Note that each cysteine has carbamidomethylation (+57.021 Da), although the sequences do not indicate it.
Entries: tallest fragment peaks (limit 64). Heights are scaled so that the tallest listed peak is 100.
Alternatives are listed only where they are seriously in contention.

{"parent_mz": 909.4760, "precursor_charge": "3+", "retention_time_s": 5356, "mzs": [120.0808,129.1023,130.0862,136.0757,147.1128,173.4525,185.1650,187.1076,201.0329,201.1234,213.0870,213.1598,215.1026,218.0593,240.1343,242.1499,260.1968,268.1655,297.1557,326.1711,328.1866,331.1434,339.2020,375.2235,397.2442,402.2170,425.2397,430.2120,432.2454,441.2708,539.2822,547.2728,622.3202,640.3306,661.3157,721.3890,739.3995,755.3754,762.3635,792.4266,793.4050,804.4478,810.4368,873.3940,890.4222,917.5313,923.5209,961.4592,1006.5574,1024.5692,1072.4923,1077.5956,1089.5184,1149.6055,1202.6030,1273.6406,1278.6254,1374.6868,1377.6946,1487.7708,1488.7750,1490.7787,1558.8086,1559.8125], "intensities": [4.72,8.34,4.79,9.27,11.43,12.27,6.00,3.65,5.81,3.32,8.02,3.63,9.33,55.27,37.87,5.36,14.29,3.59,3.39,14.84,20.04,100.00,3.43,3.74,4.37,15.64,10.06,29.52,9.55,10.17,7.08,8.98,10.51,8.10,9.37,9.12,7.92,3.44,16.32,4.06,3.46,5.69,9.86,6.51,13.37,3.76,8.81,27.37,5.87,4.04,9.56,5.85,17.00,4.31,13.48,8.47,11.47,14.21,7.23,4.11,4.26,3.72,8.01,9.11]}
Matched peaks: 147.1128 = y1 +K; 260.1968 = y2 +I; 375.2235 = y3 +D; 432.2454 = y4 +G; 547.2728 = y5 +D; 661.3157 = y6 +N; 762.3635 = y7 +T; 890.4222 = y8 +Q; 961.4592 = y9 +A; 1089.5184 = y10 +Q; 1202.6030 = y11 +I; 1273.6406 = y12 +A; 1374.6868 = y13 +T; 1487.7708 = y14 +I; 1558.8086 = y15 +A; 218.0593 = b2 +GC; 331.1434 = b3 +L; 430.2120 = b4 +V; 755.3754 = b7 +PDI; 129.1023 = y1-H2O; 130.0862 = y1-NH3; 873.3940 = y8-NH3; 1072.4923 = y10-NH3; 402.2170 = a4; 185.1650 = int(LV-CO); 201.1234 = int(TV); 213.0870 = int(PD); 213.1598 = int(LV); 242.1499 = int(IQ); 326.1711 = int(PDI); 328.1866 = int(DIV); 425.2397 = int(LVPD); 539.2822 = int(PDIVN); 640.3306 = int(PDIVNT); 1488.7750 = y14 isotope; 1559.8125 = y15 isotope
Candidate: GCLVPDIVNTVAITAIQAQTNDGDIK
Confidence: secure, 99%
Runners-up: none in contention
Theoretical neutral mass: 2725.3956 Da; Precursor error: +3.9 ppm; Intensity explained: 71%; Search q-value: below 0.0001; Neutral mass: 2725.406 Da; Order not shown by the fragments: G1-C2, P5-I7, V8-V11

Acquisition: Species in the dataset: Sulfurospirillum multivorans and Sulfurospirillum cavolei NBRC 109482. Recorded for this sample: material: cells; extract: crude extract, short SDS gel cleanup. Protein digestion was performed with trypsin. Spectra from Orbitrap Fusion, fragmentation method HCD.